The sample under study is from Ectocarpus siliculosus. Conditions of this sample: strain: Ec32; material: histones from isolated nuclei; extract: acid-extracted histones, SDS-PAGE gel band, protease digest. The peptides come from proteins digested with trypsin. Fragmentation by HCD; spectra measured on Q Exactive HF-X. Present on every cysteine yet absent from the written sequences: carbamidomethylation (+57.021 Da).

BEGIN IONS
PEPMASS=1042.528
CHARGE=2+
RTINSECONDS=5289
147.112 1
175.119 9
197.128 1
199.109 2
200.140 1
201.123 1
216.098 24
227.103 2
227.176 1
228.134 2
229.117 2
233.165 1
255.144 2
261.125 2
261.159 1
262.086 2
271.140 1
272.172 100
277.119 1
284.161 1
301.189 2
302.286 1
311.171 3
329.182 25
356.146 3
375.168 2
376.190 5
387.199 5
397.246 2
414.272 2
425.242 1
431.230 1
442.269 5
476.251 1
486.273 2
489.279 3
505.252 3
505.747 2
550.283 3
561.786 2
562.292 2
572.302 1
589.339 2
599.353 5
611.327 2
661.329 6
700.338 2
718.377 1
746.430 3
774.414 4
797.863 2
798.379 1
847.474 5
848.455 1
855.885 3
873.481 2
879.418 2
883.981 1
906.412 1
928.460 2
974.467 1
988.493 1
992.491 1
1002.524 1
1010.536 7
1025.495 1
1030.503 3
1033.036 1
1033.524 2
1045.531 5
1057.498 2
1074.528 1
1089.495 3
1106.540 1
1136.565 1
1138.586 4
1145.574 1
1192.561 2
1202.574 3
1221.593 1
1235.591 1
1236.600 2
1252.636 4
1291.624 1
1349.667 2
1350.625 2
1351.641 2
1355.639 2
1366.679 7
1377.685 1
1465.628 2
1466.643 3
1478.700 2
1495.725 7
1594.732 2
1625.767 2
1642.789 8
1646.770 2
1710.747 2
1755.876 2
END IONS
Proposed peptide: TNLLFENNQYTFLVDPR (99%)
Modified residues: none; Elemental formula: C95H142N24O29; Cleavages seen: 15 of 16; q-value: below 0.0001; Source protein: Large ribosomal subunit protein uL23c (rpl23, D1J750); Observed mass: 2083.041 Da
Labelled peaks:
- 175.119: y1
- 200.140: NL-CO internal
- 216.098: b2
- 227.176: LL internal
- 228.134: NL internal
- 233.165: LF-CO internal
- 255.144: y2-NH3
- 261.159: LF internal
- 272.172: y2
- 277.119: FE internal
- 301.189: a3
- 311.171: b3-H2O
- 329.182: b3
- 387.199: y3
- 414.272: a4
- 425.242: b4-NH3
- 442.269: b4
- 486.273: y4
- 572.302: b5-NH3
- 589.339: b5
- 599.353: y5
- 718.377: b6
- 746.430: y6
- 847.474: y7
- 928.460: b8-H2O
- 1010.536: y8
- 1033.524: p-H2O(2+)
- 1057.498: b9-NH3
- 1074.528: b9
- 1138.586: y9
- 1235.591: y10-NH3
- 1252.636: y10
- 1349.667: y11-NH3
- 1366.679: y11
- 1478.700: y12-NH3
- 1495.725: y12
- 1625.767: y13-NH3
- 1642.789: y13
- 1755.876: y14